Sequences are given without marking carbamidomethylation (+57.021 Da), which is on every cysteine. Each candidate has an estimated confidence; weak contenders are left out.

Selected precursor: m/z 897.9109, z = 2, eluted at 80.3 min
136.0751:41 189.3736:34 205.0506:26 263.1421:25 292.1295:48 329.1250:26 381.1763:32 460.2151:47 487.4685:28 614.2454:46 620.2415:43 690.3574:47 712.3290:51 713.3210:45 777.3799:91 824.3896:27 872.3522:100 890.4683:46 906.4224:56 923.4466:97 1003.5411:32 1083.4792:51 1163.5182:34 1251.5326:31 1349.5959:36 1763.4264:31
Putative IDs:
1. NQQQDPLVCPAYQAY | 0.90
PTMs: only the fixed ones; Elemental formula: C78H115N21O26S; Calculated monoisotopic mass: 1793.8043 Da; Share of listed intensity explained: 52%; Bond coverage: 5 of 14; Neutral mass: 1793.807 Da; Peptide ends: one end was not made by the enzyme; Residues the ladder does not order: N1-D5, P6-L7, P10-Y12, Q13-Y15
Fragment assignments: [(872.3522, "y7"), (923.4466, "b8"), (906.4224, "b8-NH3"), (712.3290, "y6"), (1083.4792, "b9"), (460.2151, "int. PAYQ"), (614.2454, "b5"), (136.0751, "Imm-Y"), (1163.5182, "b10-NH3"), (381.1763, "y3"), (824.3896, "b7"), (329.1250, "int. CPA")]

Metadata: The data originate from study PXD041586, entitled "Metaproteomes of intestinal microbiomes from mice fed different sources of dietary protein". Conditions of this sample: strain: C57BL/6J; material: feces; treatment: 20% casein protein diet. Protease: trypsin. MS2 spectra: HCD, acquired on Q Exactive HF.